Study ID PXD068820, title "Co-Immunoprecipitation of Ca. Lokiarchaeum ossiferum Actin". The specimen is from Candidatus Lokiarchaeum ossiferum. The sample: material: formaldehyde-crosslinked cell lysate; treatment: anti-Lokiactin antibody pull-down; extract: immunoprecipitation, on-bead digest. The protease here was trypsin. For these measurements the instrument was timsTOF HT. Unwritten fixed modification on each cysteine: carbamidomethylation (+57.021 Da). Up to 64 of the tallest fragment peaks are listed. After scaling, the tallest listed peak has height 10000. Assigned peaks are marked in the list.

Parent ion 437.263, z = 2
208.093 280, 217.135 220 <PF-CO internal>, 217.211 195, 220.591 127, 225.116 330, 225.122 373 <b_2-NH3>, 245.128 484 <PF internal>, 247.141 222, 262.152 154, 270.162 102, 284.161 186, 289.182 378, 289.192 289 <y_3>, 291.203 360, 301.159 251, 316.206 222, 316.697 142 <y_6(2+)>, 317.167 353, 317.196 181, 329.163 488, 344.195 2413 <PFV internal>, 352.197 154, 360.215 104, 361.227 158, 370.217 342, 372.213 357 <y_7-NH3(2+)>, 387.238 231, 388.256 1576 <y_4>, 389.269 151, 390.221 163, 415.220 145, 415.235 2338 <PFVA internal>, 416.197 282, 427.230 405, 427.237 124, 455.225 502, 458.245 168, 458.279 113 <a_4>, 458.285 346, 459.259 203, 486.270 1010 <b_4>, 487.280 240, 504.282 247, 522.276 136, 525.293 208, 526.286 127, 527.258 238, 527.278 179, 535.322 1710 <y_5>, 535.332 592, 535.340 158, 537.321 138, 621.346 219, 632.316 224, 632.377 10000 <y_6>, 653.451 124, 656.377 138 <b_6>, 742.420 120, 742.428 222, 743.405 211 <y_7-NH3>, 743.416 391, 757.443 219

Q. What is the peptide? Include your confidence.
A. LQPFVAAK (0.95)

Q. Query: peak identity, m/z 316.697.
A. You are looking at y_6(2+) at m/z 316.697, which corresponds to the last 6 residues (PFVAAK), charge 2+.

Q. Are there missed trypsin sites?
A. There are none.

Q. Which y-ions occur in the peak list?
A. y3, y4, y5 and y6.

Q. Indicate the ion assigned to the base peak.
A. m/z 632.377, ion y_6, the last 6 residues (PFVAAK), charge 1+.